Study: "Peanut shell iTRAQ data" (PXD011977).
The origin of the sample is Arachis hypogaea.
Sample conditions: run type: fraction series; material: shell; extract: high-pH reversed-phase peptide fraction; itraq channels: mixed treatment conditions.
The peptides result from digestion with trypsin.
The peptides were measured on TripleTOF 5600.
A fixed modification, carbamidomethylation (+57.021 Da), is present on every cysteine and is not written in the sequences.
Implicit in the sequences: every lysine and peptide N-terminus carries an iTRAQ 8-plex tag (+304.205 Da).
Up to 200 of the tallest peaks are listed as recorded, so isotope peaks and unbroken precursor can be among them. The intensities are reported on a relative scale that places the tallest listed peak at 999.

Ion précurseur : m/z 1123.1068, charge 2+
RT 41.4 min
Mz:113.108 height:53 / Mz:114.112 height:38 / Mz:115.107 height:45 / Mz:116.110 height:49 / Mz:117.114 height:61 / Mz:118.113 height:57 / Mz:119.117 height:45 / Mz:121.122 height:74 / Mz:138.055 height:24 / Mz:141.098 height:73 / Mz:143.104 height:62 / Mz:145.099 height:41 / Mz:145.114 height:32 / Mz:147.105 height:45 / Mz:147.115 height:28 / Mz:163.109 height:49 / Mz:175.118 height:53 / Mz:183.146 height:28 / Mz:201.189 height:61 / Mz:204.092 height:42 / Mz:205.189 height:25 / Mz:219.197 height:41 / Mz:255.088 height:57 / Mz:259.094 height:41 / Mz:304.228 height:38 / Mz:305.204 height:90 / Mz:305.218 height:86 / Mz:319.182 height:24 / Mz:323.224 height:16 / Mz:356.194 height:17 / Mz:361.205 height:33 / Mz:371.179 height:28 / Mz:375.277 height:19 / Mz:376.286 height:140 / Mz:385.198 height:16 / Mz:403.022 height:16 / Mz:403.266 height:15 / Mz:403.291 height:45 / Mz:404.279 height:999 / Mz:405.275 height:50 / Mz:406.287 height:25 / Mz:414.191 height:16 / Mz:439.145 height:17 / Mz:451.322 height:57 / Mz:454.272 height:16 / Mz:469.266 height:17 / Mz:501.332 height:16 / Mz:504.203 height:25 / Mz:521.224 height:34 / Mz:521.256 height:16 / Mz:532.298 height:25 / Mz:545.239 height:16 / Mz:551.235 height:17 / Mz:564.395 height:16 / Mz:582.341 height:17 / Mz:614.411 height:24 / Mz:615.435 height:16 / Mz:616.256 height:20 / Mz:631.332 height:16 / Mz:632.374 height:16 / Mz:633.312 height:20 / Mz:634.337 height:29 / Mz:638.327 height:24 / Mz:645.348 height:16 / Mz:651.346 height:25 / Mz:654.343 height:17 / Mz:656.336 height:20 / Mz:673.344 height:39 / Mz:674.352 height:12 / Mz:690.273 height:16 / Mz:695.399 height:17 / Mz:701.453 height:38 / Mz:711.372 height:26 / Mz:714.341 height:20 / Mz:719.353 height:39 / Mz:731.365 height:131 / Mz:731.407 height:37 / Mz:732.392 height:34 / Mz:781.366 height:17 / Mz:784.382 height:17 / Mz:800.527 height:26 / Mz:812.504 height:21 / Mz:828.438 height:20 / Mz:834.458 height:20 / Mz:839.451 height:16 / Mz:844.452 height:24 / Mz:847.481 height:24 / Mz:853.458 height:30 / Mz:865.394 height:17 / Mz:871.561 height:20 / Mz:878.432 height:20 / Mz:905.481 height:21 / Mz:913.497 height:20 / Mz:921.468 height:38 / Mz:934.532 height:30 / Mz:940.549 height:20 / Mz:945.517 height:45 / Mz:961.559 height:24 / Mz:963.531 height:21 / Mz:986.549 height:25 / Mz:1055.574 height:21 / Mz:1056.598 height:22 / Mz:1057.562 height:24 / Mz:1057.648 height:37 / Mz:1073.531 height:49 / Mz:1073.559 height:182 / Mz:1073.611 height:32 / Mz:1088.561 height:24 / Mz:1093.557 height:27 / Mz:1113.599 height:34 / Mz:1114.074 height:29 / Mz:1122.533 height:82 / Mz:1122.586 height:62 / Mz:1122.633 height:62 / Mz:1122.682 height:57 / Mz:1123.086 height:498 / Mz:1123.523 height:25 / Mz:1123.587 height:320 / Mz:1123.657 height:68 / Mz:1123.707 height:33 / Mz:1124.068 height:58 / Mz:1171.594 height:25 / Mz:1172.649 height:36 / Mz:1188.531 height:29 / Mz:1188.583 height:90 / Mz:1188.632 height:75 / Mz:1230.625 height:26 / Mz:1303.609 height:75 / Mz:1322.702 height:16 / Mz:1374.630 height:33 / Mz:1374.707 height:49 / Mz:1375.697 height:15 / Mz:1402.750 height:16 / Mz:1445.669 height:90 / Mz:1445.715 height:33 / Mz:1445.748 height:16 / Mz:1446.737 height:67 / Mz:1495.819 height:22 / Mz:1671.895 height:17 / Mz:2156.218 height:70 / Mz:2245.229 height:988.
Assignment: VPISVAADDQTLPICWR (0.99)
Modifications: only the fixed ones
Molecular formula: C93[13C]7H161N26[15N]O29S
Mass error: +4.9 ppm
Matched intensity: 33%
Bond coverage: 14 of 16
Neutral mass: 2244.199 Da
Residues the ladder does not order: Q10-T11, P13-I14
Peak labels: 175.118 y1; 361.205 y2; 521.224 y3; 731.365 y5; 844.452 y6; 1073.559 y8; 1188.583 y9; 1303.609 y10; 1374.630 y11; 1445.669 y12; 921.468 y16^2; 404.279 b1; 501.332 b2; 614.411 b3; 701.453 b4; 800.527 b5; 871.561 b6; 1172.649 b9; 504.203 y3-17; 714.341 y5-17; 376.286 a1; 1114.074 p-18^2; 113.108 reporter; 114.112 reporter; 115.107 reporter; 116.110 reporter; 117.114 reporter; 118.113 reporter; 119.117 reporter; 121.122 reporter